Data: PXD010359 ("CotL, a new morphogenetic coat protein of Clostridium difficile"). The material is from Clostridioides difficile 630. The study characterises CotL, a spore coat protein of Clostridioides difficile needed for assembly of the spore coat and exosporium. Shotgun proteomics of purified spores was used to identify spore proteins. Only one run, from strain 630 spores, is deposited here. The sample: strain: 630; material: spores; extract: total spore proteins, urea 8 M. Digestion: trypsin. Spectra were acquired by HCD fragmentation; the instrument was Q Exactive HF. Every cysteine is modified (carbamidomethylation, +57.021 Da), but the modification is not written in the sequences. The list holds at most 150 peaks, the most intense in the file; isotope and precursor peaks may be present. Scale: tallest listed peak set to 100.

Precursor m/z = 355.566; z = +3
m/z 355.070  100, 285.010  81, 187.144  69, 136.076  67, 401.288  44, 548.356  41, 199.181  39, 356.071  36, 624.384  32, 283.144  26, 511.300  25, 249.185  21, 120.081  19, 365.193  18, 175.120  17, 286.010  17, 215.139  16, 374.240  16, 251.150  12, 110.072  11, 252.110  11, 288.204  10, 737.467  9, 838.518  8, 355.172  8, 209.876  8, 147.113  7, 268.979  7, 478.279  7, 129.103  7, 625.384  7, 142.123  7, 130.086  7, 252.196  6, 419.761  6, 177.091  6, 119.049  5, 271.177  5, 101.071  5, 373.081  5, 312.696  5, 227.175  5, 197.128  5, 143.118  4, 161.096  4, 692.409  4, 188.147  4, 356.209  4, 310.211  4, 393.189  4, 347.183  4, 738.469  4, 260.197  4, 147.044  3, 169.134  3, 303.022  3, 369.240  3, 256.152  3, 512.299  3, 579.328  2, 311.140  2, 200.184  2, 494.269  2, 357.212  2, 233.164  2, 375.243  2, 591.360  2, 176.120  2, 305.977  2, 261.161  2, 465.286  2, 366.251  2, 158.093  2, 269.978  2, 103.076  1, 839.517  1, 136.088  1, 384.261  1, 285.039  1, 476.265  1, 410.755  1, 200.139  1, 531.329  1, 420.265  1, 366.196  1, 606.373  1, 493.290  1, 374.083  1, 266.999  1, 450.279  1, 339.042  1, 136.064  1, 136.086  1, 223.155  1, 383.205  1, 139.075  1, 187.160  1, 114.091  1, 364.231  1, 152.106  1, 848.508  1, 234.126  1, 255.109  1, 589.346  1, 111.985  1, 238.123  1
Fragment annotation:
* 147.11 = y1
* 260.20 = y2
* 374.24 = y3
* 511.30 = y4
* 256.15 = y4^2
* 624.38 = y5
* 312.70 = y5^2
* 737.47 = y6
* 369.24 = y6^2
* 838.52 = y7
* 419.76 = y7^2
* 227.18 = b2
* 129.10 = y1-H2O
* 130.09 = y1-NH3
* 493.29 = y4-H2O
* 494.27 = y4-NH3
* 410.76 = y7-H2O^2
* 310.21 = b3-H2O
* 199.18 = a2
* 365.19 = internal LHN
* 465.29 = internal TLLH
* 478.28 = internal LLHN
* 110.07 = immonium H
* 200.18 = a2 iso1
* 366.20 = internal LHN iso1
* 375.24 = y3 iso1
* 420.27 = y7^2 iso1
* 512.30 = y4 iso1
* 625.38 = y5 iso1
* 738.47 = y6 iso1
* 839.52 = y7 iso1
Candidate peptides:
#1 LITLLHNLK - 99%
Elemental formula: C50H89N13O12 | Calculated monoisotopic mass: 1063.6754 Da | Share of listed intensity explained: 25% | Backbone bonds with an ion: 7 of 8 | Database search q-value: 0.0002 | Source protein: Modulator of DNA gyrase, peptidase U62 (CD630_28660, Q183U8) | Species: Clostridioides difficile